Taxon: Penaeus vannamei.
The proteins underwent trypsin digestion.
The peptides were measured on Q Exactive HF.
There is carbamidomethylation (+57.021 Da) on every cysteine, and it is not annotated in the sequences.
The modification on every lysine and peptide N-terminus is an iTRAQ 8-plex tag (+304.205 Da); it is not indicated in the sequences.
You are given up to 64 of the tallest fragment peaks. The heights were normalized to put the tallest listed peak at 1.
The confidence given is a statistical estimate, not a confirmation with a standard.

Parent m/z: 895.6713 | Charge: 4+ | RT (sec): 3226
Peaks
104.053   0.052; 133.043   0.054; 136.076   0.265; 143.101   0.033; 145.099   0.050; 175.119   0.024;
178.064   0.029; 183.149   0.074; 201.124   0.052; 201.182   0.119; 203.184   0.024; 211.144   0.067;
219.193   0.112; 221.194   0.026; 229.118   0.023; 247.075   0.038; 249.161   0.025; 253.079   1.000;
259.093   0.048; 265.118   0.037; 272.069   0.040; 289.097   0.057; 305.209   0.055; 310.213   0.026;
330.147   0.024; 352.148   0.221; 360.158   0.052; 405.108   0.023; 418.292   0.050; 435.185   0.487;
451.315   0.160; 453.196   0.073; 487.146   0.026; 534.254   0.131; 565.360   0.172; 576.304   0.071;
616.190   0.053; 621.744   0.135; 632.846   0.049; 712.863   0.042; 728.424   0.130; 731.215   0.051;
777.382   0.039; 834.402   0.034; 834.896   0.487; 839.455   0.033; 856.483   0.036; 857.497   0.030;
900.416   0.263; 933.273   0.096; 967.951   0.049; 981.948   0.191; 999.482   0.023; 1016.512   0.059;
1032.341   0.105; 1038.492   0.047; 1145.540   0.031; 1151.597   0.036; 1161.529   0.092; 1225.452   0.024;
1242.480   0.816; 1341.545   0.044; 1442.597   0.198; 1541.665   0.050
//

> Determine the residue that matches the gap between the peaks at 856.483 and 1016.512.
That is a gap of 160.029, so it matches cysteine (C) with carbamidomethylation (residue mass 160.031).

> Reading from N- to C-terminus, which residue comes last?
K, lysine.

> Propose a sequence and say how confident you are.
IREEGFDLCEDMYIMDIECQYNK
Chance of being right: 0.99
Runners-up: none in contention

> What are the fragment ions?
| m/z | ion |
|---|---|
| 104.05 | M immonium |
| 133.04 | C(cam) immonium |
| 136.08 | Y immonium |
| 360.16 | int IMD |
| 405.11 | int CED |
| 418.29 | b1 |
| 451.32 | y1 |
| 565.36 | y2 |
| 576.30 | b7^2 |
| 632.85 | b8^2 |
| 712.86 | b9^2 |
| 728.42 | y3 |
| 777.38 | b10^2 |
| 834.90 | b11^2 |
| 839.46 | y4-NH3 |
| 856.48 | y4 |
| 900.42 | b12^2 |
| 981.95 | b13^2 |
| 999.48 | y5-NH3 |
| 1016.51 | y5 |
| 1038.49 | b14^2 |
| 1151.60 | b7 |
| 1161.53 | b16^2 |

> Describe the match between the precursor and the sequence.
Calculated m/z: 895.6736; error: -2.5 ppm.

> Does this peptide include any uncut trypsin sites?
The peptide has 1, after R2.

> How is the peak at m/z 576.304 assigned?
You are looking at b7^2 at m/z 576.304, which corresponds to the first 7 residues (IREEGFD), charge 2+.

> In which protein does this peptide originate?
Putative hemocytin (C7M84_019118, A0A3R7P7D5), residues 757 to 779.